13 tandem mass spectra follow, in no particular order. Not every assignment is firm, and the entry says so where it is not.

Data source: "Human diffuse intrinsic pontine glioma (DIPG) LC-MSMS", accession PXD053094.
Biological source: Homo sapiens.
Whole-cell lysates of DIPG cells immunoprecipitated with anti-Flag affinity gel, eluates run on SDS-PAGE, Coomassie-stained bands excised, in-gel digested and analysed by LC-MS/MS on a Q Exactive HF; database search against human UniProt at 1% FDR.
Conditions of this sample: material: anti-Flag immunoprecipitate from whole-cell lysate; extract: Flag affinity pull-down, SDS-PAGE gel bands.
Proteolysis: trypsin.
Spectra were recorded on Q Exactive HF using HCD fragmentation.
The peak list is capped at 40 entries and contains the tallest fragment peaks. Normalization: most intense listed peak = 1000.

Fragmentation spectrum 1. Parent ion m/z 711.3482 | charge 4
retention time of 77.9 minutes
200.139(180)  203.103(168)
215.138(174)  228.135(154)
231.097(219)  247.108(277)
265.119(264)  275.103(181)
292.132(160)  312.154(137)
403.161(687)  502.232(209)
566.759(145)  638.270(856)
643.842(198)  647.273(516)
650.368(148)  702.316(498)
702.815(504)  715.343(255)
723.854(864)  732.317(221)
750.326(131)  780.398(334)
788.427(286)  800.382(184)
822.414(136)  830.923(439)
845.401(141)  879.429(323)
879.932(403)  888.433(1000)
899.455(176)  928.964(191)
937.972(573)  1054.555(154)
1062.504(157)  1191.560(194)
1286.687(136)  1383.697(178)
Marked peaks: 788.43 -> y6, 750.33 -> b6, 275.10 -> b2-H2O, 403.16 -> b3-H2O, 502.23 -> b4-H2O, 732.32 -> b6-H2O, 845.40 -> b7-H2O, 265.12 -> a2
Sequence: EYQVETIVDTLC[+71.0371]TNMRSDKEQLR [tentative]

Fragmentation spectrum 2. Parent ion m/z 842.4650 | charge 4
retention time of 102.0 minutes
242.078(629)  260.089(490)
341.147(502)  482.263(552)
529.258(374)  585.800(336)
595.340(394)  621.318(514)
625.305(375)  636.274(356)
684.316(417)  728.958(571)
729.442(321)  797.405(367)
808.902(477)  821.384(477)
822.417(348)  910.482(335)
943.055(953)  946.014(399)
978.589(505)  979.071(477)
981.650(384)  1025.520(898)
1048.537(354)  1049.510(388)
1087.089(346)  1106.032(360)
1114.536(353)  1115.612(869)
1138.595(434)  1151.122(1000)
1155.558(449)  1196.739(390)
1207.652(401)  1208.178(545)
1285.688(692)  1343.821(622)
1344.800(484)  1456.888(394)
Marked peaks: 1087.09 -> y20++, 1115.61 -> y21++, 1151.12 -> y22++, 1207.65 -> y23++, 260.09 -> b3, 242.08 -> b3-H2O, 341.15 -> b4-H2O, 482.26 -> internal PLAAE, 595.34 -> internal PLAAEI
Sequence: DGSVPLAAEILAGGC[+71.0371]AGGSQVIFTNPLEIVKIR [tentative]

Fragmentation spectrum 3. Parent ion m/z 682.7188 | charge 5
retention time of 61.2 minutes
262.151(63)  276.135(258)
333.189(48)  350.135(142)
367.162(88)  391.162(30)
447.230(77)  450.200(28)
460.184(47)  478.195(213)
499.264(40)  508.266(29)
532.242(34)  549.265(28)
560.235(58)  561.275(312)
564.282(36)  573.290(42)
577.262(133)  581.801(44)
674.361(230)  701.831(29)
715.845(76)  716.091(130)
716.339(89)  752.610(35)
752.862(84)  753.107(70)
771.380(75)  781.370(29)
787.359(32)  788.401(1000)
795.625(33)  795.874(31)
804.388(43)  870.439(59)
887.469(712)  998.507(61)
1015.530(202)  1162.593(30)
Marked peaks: nothing assigned
Sequence: no reliable match

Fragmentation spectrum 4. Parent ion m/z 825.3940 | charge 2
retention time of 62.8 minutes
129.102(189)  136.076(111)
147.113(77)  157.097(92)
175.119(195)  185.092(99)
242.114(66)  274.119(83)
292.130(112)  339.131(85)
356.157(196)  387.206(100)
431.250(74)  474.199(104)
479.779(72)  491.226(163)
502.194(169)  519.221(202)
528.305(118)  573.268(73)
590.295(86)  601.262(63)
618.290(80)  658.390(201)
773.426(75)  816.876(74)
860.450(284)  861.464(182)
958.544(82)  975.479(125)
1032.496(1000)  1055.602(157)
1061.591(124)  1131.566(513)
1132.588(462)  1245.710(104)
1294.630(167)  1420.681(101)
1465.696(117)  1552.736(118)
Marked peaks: nothing assigned
Sequence: unidentified

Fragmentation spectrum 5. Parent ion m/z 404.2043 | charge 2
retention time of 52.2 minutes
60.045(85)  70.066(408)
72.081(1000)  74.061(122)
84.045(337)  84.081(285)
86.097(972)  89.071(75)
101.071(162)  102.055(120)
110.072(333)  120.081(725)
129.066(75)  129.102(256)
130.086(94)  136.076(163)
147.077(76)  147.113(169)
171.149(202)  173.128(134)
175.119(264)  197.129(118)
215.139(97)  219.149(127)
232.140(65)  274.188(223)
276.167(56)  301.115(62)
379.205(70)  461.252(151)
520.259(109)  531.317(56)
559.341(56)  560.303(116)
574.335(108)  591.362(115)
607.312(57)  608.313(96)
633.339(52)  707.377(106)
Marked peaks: 175.12 -> y1, 274.19 -> y2, 520.26 -> y4, 633.34 -> y5, 60.05 -> a1, 147.08 -> a2, 72.08 -> imm(V), 86.10 -> imm(L/I)
Sequence: SSIMDVR [leaning]

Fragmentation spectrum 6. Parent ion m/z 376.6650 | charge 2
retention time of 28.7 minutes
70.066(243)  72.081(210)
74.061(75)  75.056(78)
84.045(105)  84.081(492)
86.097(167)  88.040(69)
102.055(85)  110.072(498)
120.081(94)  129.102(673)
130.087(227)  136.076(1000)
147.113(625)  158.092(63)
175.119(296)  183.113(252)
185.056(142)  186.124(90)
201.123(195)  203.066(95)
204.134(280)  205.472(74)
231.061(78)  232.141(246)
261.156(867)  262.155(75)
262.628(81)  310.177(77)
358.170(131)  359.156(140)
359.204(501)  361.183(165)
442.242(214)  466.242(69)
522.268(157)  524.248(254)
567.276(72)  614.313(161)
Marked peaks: nothing assigned
Sequence: unassigned

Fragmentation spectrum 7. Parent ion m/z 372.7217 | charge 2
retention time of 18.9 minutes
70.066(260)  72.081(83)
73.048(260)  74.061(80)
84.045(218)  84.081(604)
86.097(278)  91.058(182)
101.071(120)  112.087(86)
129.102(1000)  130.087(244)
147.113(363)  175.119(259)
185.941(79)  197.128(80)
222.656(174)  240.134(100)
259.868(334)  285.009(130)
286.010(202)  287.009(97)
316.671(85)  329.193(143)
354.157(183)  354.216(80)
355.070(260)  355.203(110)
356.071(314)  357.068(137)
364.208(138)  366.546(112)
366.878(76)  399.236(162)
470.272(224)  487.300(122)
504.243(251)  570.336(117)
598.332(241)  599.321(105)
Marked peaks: 147.11 -> y1, 399.24 -> b4, 470.27 -> b5, 598.33 -> b6, 129.10 -> y1-H2O, 130.09 -> y1-NH3, 599.32 -> y6-NH3, 570.34 -> a6, 364.21 -> p-NH3++, 72.08 -> imm(V), 84.05 -> imm(Q-NH3), 84.08 -> imm(K-NH3), 101.07 -> imm(Q)
Sequence: KGNVAQK [tentative] / KELGAAR [doubtful]

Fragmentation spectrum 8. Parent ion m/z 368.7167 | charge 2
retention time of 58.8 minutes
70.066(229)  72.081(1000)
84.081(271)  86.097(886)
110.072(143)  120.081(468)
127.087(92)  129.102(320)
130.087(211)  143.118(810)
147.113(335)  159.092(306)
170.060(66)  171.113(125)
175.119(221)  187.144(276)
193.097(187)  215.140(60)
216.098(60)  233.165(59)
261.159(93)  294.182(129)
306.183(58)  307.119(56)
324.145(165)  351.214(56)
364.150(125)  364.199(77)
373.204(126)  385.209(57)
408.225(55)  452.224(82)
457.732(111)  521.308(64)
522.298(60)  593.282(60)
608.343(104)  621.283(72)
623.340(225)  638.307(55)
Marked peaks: nothing assigned
Sequence: none found

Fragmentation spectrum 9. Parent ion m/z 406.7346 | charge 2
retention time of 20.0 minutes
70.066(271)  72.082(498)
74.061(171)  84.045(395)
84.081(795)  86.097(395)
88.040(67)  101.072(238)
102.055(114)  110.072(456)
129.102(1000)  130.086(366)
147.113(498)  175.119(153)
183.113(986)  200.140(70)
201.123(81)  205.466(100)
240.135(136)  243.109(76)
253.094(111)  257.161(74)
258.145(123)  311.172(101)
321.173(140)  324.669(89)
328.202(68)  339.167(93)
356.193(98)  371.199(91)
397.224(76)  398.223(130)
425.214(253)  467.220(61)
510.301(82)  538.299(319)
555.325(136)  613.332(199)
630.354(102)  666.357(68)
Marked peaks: 147.11 -> y1, 425.21 -> b4, 538.30 -> b5, 666.36 -> b6, 129.10 -> y1-H2O, 130.09 -> y1-NH3, 257.16 -> y2-H2O, 258.15 -> y2-NH3, 510.30 -> a5, 398.22 -> p-NH3++, 72.08 -> imm(V), 74.06 -> imm(T), 84.05 -> imm(Q-NH3), 84.08 -> imm(K-NH3), 86.10 -> imm(L/I), 101.07 -> imm(Q), 110.07 -> imm(H)
Sequence: VHSTIQK [tentative]

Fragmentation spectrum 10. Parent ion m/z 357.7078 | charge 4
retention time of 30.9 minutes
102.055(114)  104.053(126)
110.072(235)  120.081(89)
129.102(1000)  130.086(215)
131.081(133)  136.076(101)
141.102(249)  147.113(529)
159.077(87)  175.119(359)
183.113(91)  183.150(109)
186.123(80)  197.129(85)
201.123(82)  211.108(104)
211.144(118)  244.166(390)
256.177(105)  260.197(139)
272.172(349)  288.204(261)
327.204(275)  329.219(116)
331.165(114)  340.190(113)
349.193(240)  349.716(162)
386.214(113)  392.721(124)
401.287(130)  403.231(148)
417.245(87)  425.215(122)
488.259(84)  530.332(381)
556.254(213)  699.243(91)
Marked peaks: nothing assigned
Sequence: unassigned

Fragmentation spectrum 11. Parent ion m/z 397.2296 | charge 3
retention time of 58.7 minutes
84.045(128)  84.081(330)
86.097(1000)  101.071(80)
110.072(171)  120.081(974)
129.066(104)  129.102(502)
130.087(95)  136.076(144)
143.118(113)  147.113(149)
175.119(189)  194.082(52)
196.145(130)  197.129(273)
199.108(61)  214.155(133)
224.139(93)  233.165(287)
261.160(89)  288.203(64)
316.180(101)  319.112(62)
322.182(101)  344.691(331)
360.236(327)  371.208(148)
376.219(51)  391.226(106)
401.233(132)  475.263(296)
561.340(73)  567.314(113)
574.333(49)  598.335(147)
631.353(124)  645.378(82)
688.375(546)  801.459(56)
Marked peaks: 175.12 -> y1, 475.26 -> b4, 574.33 -> b5, 631.35 -> b6, 598.34 -> y5-H2O, 391.23 -> p-H2O+++, 84.05 -> imm(E-H2O), 86.10 -> imm(L/I), 120.08 -> imm(F)
Sequence: FVIDVGVERR [doubtful] / SIDISRRQSK [doubtful]

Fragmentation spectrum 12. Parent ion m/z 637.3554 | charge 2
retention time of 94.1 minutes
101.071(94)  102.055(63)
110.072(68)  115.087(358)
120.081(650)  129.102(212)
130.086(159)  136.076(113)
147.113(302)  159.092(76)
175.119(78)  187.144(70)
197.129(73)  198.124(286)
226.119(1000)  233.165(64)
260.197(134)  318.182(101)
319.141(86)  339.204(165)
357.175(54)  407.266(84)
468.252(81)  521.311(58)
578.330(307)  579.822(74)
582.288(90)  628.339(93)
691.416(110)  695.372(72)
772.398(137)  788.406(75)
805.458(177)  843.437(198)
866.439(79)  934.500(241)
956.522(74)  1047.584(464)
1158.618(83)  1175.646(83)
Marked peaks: 175.12 -> y1, 772.40 -> y6, 843.44 -> y7, 956.52 -> y8, 318.18 -> b3, 120.08 -> imm(F), 136.08 -> imm(Y)
Sequence: LGFLASYFLSR [leaning]

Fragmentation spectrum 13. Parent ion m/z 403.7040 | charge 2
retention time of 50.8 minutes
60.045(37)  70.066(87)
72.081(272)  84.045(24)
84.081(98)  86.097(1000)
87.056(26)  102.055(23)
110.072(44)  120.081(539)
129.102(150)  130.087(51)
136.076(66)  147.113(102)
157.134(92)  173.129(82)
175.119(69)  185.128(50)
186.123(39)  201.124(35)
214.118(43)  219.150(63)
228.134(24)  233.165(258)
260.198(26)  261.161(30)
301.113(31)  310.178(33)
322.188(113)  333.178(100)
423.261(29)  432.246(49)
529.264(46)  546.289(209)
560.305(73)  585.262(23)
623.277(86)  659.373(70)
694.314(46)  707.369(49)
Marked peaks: nothing assigned
Sequence: no confident match